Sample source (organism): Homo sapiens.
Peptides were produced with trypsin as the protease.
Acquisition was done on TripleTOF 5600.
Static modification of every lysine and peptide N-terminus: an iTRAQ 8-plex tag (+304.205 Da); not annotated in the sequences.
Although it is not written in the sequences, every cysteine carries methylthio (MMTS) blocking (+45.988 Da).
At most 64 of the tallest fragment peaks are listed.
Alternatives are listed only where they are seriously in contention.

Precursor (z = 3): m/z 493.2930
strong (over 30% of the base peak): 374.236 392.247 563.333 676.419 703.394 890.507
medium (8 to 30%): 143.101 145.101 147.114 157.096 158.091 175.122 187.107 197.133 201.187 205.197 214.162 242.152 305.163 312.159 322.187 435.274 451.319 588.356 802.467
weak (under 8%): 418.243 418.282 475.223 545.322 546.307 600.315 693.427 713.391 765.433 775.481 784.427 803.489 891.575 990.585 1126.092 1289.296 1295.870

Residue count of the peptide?
Residues: 10.

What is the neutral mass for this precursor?
Using (m/z − 1.00728) × 3, the mass is 1476.857 Da.

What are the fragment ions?
m/z 676.419: y5
m/z 563.333: y4
m/z 392.247: b1
m/z 703.394: b4
m/z 890.507: y7
m/z 305.163: y2-NH3
m/z 435.274: y3
m/z 322.187: y2
m/z 175.122: y1
m/z 242.152: internal LQ
m/z 802.467: b5
m/z 312.159: internal PVD
m/z 158.091: y1-NH3
m/z 546.307: y4-NH3
m/z 418.243: y3-NH3
m/z 775.481: y6
m/z 545.322: y4-H2O

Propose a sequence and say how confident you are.
SPVDVLQIFR (near certain, 99%)

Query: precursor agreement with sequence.
Error in ppm: -2.4 (calculated m/z 493.2942).

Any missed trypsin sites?
Zero missed sites.

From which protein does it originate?
Protein mono-ADP-ribosyltransferase PARP4 (PARP4, Q9UKK3), residues 407 to 416.

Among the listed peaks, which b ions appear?
b1, b4 and b5.